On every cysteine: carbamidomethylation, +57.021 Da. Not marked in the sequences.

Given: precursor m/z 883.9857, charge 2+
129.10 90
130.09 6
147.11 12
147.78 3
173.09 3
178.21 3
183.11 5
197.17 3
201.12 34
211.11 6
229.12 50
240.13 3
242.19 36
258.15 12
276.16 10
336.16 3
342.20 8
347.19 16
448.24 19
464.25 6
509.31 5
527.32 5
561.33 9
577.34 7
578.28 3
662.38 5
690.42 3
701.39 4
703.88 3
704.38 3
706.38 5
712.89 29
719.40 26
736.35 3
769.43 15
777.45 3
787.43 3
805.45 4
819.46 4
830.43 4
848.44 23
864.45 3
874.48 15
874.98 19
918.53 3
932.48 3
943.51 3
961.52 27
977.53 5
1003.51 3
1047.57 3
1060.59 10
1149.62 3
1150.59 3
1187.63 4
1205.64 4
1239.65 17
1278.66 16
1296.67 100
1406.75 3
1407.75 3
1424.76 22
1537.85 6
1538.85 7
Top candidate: unknown
Neutral mass: 1765.957 Da

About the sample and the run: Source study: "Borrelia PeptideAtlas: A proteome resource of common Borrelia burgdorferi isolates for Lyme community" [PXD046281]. Taxonomy: Borreliella burgdorferi. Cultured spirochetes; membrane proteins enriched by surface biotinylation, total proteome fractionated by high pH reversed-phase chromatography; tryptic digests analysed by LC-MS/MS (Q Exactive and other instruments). Sample details: run type: fraction series; strain: B31-5A4; extract: total proteome, high pH reversed-phase fractionation; fraction: fraction 2.